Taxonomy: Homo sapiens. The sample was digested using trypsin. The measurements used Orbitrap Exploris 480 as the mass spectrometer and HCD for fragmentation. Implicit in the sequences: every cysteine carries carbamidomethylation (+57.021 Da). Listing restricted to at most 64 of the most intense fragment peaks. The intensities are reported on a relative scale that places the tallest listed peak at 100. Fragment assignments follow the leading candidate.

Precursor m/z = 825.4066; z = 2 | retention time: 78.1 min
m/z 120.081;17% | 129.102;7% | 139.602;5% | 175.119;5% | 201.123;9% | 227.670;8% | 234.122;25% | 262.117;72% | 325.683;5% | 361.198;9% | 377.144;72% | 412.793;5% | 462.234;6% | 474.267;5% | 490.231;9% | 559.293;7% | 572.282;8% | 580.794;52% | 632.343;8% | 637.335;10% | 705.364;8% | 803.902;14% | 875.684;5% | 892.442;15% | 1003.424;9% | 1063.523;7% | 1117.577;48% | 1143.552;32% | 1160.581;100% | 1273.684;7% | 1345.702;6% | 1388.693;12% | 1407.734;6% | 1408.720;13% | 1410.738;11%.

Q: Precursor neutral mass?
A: Take the m/z, subtract 1.00728, multiply what remains by 2, and you get 1648.799 Da.

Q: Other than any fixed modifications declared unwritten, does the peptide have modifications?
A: Yes. Modification entry: carbamylation on K6.

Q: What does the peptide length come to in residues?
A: It contains 13 residues.

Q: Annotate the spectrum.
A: 120.081 F immonium, 175.119 y1, 234.122 a2, 262.117 b2, 361.198 y2, 377.144 b3, 462.234 a4, 490.231 b4, 572.282 y9-NH3++, 580.794 y9++, 632.343 y5, 637.335 y10++, 892.442 y7, 1063.523 y8, 1143.552 y9-NH3, 1160.581 y9, 1273.684 y10, 1388.693 y11

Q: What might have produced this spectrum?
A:
- NFDIPK[Carbamyl]EMTGIWR (prob. 90%)

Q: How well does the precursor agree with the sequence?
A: m/z calculated: 825.4089. Resulting error: -2.7 ppm.